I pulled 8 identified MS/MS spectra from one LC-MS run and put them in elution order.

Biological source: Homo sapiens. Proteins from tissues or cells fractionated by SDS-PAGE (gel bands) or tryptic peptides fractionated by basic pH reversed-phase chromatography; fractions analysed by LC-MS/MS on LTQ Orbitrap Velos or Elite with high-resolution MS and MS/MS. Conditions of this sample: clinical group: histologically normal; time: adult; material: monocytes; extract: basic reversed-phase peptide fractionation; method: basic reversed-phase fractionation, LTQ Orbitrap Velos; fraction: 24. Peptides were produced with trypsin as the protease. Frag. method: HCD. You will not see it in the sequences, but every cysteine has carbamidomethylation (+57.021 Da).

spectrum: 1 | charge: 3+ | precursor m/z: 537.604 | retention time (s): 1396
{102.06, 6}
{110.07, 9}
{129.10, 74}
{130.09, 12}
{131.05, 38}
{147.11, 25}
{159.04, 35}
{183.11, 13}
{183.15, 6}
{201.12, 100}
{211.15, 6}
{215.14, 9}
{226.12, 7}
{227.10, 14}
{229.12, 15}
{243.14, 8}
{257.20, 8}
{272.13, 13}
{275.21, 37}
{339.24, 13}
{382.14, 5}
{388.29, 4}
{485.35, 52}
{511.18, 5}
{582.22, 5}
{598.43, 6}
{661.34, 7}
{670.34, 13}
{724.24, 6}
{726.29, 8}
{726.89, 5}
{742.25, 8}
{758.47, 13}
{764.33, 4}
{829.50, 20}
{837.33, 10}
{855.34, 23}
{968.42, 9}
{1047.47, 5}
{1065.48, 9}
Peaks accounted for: immonium E = 102.06, immonium H = 110.07, y1-H2O = 129.10, y1-NH3 = 130.09, a1 = 131.05, y1 = 147.11, b1 = 159.04, internal IP-CO = 183.15, internal IP = 211.15, internal LE-CO = 215.14, internal LE = 243.14, y2-H2O = 257.20, b2 = 272.13, y2 = 275.21, internal PIK = 339.24, internal EDH = 382.14, y3 = 388.29, y4 = 485.35, internal EEDH = 511.18, y5 = 598.43, y11-H2O++ = 661.34, y11++ = 670.34, y12++ = 726.89, y6 = 758.47, y7 = 829.50
Putative peptide: (+43.01)-DLEEDHACIPIKK, probability 99%
PTMs: carbamylation on the N-terminus
Matched intensity: 64%
Bonds covered: 9 of 12
Protein match: Elongation factor 2 (EEF2, P13639)
Organism: Homo sapiens
Order not fixed by the main ion series: E3-H6

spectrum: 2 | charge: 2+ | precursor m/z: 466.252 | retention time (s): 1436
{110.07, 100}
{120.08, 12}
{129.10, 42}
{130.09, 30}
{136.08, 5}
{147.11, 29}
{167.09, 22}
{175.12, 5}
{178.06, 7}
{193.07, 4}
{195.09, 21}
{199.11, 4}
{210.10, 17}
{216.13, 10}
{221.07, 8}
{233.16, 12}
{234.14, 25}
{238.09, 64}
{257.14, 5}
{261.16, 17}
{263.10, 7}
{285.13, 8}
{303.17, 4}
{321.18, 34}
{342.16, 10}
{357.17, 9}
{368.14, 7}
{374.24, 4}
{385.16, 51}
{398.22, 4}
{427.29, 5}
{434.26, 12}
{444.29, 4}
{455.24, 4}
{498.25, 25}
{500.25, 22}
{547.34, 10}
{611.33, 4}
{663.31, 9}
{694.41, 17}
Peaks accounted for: immonium H = 110.07, immonium F = 120.08, y1-H2O = 129.10, y1-NH3 = 130.09, y1 = 147.11, a2 = 210.10, y2-H2O = 216.13, internal FL-CO = 233.16, y2 = 234.14, b2 = 238.09, internal HF-CO = 257.14, internal FL = 261.16, internal HF = 285.13, y3-H2O = 303.17, y3 = 321.18, a3 = 357.17, internal FLL = 374.24, b3 = 385.16, internal HFL = 398.22, y4 = 434.26, b4 = 498.25, y5 = 547.34, b5 = 611.33, y6 = 694.41
Putative peptide: (+43.01)-GHFLLSSK, probability 99%
PTMs: carbamylation on the N-terminus
Matched intensity: 79%
Bonds covered: 6 of 7
Protein match: E3 ubiquitin-protein ligase TRIM21 (TRIM21, P19474)
Organism: Homo sapiens
Order not fixed by the main ion series: G1-H2

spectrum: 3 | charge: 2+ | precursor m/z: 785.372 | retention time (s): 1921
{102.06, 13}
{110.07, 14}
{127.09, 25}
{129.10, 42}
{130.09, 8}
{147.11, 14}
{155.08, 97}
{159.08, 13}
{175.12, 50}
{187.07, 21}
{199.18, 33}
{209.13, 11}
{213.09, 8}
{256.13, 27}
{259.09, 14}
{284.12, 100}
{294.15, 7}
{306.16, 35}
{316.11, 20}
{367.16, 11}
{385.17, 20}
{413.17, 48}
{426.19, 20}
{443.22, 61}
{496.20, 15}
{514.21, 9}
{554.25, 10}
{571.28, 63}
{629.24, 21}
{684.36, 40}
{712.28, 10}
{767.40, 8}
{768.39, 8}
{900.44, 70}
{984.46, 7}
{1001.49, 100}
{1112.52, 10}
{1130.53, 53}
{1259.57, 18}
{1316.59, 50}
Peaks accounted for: immonium E = 102.06, immonium H = 110.07, internal PG-CO = 127.09, a1 = 129.10, internal PG = 155.08, internal GE-CO = 159.08, y1 = 175.12, internal GE = 187.07, internal EE = 259.09, internal PGE = 284.12, y2 = 306.16, internal GEE = 316.11, internal PGEE = 413.17, y3-NH3 = 426.19, y3 = 443.22, internal PGEET = 514.21, y4-NH3 = 554.25, y4 = 571.28, internal PGEETD = 629.24, y5 = 684.36, y6-H2O = 767.40, y6-NH3 = 768.39, y7 = 900.44, y8-NH3 = 984.46, y8 = 1001.49, y9-H2O = 1112.52, y9 = 1130.53, y10 = 1259.57, y11 = 1316.59
Putative peptide: (+43.01)-IPGEETDTIQHMR, probability 99%
PTMs: carbamylation on the N-terminus
Matched intensity: 86%
Bonds covered: 10 of 12
Protein match: Carnitine O-palmitoyltransferase 1, liver isoform (CPT1A, P50416)
Organism: Homo sapiens
Order not fixed by the main ion series: I1-P2, D7-T8

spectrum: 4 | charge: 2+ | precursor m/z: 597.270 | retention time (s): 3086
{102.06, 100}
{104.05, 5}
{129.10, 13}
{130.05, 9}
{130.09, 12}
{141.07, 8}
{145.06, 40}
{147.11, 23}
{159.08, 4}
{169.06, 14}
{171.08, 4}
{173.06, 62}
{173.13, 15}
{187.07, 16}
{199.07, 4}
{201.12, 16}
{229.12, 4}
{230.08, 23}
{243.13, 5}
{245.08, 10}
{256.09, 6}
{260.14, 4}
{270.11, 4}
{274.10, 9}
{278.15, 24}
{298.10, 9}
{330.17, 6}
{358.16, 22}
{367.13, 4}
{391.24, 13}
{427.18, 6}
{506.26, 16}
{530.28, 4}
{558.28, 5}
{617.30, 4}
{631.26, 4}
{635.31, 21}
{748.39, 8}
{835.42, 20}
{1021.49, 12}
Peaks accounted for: immonium E = 102.06, immonium M = 104.05, y1-H2O = 129.10, y1-NH3 = 130.09, a1 = 145.06, y1 = 147.11, internal GE-CO = 159.08, internal GE-H2O = 169.06, b1 = 173.06, internal SL-CO = 173.13, internal GE = 187.07, internal SL = 201.12, internal DL = 229.12, b2 = 230.08, internal LE = 243.13, internal ED = 245.08, internal GES-H2O = 256.09, y2-H2O = 260.14, internal GES = 274.10, y2 = 278.15, internal ESL = 330.17, internal LED = 358.16, y3 = 391.24, y4 = 506.26, y5-H2O = 617.30, y5 = 635.31, y6 = 748.39, y7 = 835.42, y9 = 1021.49
Putative peptide: (+43.01)-EGESLEDLMK, probability 99%
PTMs: carbamylation on the N-terminus
Matched intensity: 90%
Bonds covered: 9 of 9
Protein match: Plastin-2 (LCP1, P13796)
Organism: Homo sapiens
Order not fixed by the main ion series: none

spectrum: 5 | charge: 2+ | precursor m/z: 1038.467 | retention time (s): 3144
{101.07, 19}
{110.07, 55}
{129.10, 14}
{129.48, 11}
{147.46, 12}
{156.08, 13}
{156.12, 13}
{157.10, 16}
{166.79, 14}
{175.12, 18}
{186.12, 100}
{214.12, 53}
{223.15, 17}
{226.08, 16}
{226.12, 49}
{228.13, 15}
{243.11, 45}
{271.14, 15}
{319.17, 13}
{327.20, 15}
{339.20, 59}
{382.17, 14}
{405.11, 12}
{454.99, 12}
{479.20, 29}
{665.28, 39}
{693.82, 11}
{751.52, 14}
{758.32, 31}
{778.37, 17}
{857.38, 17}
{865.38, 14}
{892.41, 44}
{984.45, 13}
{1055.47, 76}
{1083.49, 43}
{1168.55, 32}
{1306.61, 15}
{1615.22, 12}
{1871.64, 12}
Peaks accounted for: immonium Q = 101.07, immonium H = 110.07, a1 = 129.10, b1 = 157.10, y1 = 175.12, b2 = 271.14, y3 = 319.17, b3-NH3 = 382.17, y4 = 479.20, y5 = 665.28, y6 = 778.37, y7 = 892.41, y8 = 1055.47, y9 = 1168.55
Putative peptide: (+43.01)-LNQENEHIYNLWCSGR, probability 99%
PTMs: carbamylation on the N-terminus
Matched intensity: 39%
Bonds covered: 10 of 15
Protein match: PAT complex subunit CCDC47 (CCDC47, Q96A33)
Organism: Homo sapiens
Order not fixed by the main ion series: Q3-H7, S14-G15

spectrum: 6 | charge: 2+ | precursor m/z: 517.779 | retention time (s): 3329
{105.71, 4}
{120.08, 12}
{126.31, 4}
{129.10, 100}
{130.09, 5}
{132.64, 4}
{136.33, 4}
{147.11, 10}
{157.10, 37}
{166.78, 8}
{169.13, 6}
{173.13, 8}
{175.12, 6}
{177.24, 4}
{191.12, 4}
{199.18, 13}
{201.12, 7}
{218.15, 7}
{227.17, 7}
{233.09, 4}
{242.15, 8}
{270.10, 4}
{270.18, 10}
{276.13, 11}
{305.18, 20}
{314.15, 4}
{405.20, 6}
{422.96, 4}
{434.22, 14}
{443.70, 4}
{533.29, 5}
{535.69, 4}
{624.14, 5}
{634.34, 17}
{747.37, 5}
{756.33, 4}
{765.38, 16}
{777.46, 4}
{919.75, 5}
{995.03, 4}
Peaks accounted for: a1 = 129.10, y1-NH3 = 130.09, y1 = 147.11, b1 = 157.10, y2-NH3 = 201.12, y2 = 218.15, internal MT = 233.09, b2 = 270.18, y3 = 305.18, y4 = 434.22, y5 = 533.29, y6 = 634.34, y7-H2O = 747.37, y7 = 765.38
Putative peptide: (+43.01)-LLMTVESAK, probability 99%
PTMs: carbamylation on the N-terminus
Matched intensity: 64%
Bonds covered: 8 of 8
Protein match: Actin-histidine N-methyltransferase (SETD3, Q86TU7)
Organism: Homo sapiens
Order not fixed by the main ion series: none

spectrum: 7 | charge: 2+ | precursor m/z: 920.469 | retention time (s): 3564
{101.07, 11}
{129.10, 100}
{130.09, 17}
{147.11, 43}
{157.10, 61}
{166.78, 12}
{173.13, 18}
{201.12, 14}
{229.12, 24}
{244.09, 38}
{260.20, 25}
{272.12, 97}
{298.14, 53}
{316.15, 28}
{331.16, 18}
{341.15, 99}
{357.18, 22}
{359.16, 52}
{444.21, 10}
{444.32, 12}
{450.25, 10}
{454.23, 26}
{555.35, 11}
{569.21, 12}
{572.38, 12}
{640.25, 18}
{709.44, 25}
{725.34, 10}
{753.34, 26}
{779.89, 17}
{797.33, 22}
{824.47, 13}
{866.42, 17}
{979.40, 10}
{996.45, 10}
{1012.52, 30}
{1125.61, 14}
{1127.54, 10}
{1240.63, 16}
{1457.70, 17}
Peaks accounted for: immonium Q = 101.07, a1 = 129.10, y1-NH3 = 130.09, y1 = 147.11, b1 = 157.10, internal SL-CO = 173.13, internal SL = 201.12, internal DI = 229.12, internal QD = 244.09, y2 = 260.20, b2 = 272.12, internal DSL-H2O = 298.14, internal DSL = 316.15, a3 = 331.16, b3-H2O = 341.15, internal LQD = 357.18, b3 = 359.16, internal DSLQ = 444.21, y4 = 444.32, internal HQAL = 450.25, b4-H2O = 454.23, y5-NH3 = 555.35, y5 = 572.38, y6 = 709.44, y7 = 824.47, y9 = 1012.52, y10 = 1125.61, y11 = 1240.63
Putative peptide: (+43.01)-LDSLQDIGMDHQALLK, probability 99%
PTMs: carbamylation on the N-terminus
Matched intensity: 83%
Bonds covered: 12 of 15
Protein match: Nucleobindin-2 (NUCB2, P80303)
Organism: Homo sapiens
Order not fixed by the main ion series: L4-Q5, G8-M9, A13-L14

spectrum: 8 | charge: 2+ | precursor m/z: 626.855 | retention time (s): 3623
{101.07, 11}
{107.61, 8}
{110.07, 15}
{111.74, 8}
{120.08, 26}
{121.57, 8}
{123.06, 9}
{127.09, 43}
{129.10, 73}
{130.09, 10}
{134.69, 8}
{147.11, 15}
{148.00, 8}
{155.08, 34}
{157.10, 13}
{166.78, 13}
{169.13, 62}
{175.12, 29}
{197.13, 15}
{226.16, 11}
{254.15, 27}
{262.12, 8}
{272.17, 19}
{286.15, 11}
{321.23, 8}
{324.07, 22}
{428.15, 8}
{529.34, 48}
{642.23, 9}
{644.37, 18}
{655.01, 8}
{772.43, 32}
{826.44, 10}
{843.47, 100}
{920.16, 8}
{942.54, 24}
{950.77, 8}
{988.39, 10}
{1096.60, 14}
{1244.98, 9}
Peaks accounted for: immonium Q = 101.07, internal GP-CO = 127.09, a1 = 129.10, internal GP = 155.08, b1 = 157.10, internal PV-CO = 169.13, y1 = 175.12, internal PV = 197.13, internal GPV = 254.15, y2-NH3 = 286.15, y4 = 529.34, y5 = 644.37, y6 = 772.43, y7-NH3 = 826.44, y7 = 843.47, y8 = 942.54
Putative peptide: (+43.01)-IGPVAQDLLQR, probability 99%
PTMs: carbamylation on the N-terminus
Matched intensity: 67%
Bonds covered: 7 of 10
Protein match: Ribosomal protein S6 kinase alpha-4 (RPS6KA4, O75676)
Organism: Homo sapiens
Order not fixed by the main ion series: G2-P3, L8-Q10